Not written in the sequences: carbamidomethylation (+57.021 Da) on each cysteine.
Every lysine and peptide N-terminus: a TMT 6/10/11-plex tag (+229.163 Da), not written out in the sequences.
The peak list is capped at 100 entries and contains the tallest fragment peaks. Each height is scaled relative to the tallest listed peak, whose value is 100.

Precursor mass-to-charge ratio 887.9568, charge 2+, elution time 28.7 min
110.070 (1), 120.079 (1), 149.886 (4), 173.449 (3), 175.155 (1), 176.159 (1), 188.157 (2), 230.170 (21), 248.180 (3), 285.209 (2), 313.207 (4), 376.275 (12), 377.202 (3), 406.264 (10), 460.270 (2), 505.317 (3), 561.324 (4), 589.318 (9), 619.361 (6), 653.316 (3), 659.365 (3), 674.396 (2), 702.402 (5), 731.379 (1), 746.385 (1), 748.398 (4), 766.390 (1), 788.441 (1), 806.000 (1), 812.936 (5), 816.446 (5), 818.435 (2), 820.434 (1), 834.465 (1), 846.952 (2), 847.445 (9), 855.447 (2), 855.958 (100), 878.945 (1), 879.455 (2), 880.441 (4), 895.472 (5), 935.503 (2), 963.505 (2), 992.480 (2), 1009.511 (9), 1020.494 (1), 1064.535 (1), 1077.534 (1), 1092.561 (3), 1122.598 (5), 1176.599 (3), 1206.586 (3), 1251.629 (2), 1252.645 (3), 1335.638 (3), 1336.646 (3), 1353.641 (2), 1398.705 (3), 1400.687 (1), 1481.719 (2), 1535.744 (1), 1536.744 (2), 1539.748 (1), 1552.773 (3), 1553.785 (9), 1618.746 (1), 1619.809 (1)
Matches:
1. M(ox)FEINFENEK: 99%
Formula: C74[13C]8H125N15[15N]2O24S
Identified fragments: p-CH4SO++ = 855.958, cleaved tag = 230.170, y(1) = 376.275, b(3)-CH4SO = 589.318, y(6) = 1009.511, y(3) = 619.361, y(7) = 1122.598, y(5) = 895.472, b(5)-CH4SO = 816.446, b(4)-CH4SO = 702.402, y(4) = 748.398, b(5) = 880.441, y(2) = 505.317, b(3) = 653.316, y(9) = 1398.705, b(9)-CH4SO 13C = 1336.646, b(1) = 377.202, b(9)-CH4SO = 1335.638, p-NH3++ = 879.455, y(8) = 1251.629, b(6)-CH4SO = 963.505, y(6)-NH3 = 992.480, immonium F = 120.079, y(4)-NH3 = 731.379, b(4) = 766.390, p-H2O++ = 878.945

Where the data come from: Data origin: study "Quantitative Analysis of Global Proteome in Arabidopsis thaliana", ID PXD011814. The biological material was derived from Arabidopsis thaliana. Sample conditions: material: seedling. Peptides were generated by digestion with trypsin. Instrument used: Q Exactive. Fragmentation used: HCD.